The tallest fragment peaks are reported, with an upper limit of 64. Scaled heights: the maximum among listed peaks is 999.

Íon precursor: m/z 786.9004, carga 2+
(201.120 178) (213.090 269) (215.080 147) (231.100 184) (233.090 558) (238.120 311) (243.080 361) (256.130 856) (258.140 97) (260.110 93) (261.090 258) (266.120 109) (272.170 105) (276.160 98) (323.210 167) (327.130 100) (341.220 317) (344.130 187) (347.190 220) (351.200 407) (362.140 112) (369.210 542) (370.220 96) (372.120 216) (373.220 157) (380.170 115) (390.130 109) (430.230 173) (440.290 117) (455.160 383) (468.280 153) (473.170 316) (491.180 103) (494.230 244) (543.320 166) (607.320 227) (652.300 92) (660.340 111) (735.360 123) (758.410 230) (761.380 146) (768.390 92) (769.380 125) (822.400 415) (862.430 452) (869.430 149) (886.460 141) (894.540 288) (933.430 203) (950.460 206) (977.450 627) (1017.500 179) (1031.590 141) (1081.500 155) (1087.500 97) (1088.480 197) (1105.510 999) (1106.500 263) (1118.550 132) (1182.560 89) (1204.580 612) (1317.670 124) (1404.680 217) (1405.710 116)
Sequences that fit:
1. PASLVQDTTSAETPR, probability 99%
Calculated mass: 1571.7791 Da | Precursor error: +4.5 ppm | Matched intensity: 44% | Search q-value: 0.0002 | Observed mass: 1571.786 Da | Order not shown by the fragments: P1-A2, S10-E12, P14-R15
Peak annotations: y10 = 1105.510 | b3 = 256.130 | y9 = 977.450 | y11 = 1204.580 | b4 = 369.210 | y8 = 862.430 | b4-H2O = 351.200 | a4 = 341.220 | b3-H2O = 238.120 | y13 = 1404.680 | y10-NH3 = 1088.480 | y3 = 373.220 | b5 = 468.280 | y7 = 761.380 | y12 = 1317.670 | a5 = 440.290 | y6 = 660.340 | y2 = 272.170 | y10-H2O = 1087.500 | b12-H2O = 1182.560

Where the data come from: The sample under study is from Rattus norvegicus. The enzyme used for digestion was trypsin. The measurements were made on Q Exactive HF-X.